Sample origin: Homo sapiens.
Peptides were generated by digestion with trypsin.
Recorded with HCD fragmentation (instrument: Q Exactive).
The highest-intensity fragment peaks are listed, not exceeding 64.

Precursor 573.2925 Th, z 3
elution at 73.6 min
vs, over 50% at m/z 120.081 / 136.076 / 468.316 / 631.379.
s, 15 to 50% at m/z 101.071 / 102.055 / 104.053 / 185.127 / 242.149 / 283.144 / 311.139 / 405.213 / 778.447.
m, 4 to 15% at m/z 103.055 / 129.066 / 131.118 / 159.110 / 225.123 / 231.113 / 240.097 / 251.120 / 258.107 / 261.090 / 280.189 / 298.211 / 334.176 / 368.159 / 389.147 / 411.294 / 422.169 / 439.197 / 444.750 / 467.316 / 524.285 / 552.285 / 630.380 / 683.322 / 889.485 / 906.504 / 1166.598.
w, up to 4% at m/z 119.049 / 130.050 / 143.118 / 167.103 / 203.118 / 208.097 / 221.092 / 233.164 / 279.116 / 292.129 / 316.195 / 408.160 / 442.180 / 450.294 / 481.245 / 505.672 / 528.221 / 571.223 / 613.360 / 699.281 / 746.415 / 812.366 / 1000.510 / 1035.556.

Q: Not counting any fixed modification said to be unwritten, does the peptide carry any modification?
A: Yes. Modification entry: a heavy SILAC label on R13.

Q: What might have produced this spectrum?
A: LQYFMEQFYGIIR(+10)
Certainty: confident

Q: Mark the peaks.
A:
mz,ion
101.071,imm. Q
102.055,imm. E
104.053,imm. M
120.081,imm. F
136.076,imm. Y
185.127,y1
221.092,YG internal
225.123,b2-NH3
240.097,EQ-H2O internal
242.149,b2
251.120,FM-CO internal
258.107,EQ internal
261.090,ME internal
279.116,FM internal
283.144,YF-CO internal
292.129,QY internal
298.211,y2
311.139,YF internal
316.195,y5++
334.176,YGI internal
368.159,FYG internal
389.147,MEQ internal
405.213,b3
408.160,FME internal
411.294,y3
439.197,QYF internal
442.180,YFM internal
468.316,y4
481.245,FYGI internal
524.285,a4
552.285,b4
571.223,YFME internal
631.379,y5
683.322,b5
778.447,y6
812.366,b6
889.485,y7-NH3
906.504,y7
1035.556,y8
1166.598,y9

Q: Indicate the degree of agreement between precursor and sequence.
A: Computed m/z 573.2930, giving -1.0 ppm error.

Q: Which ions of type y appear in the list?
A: y1, y2, y3, y4, y5, y6, y7, y8 and y9.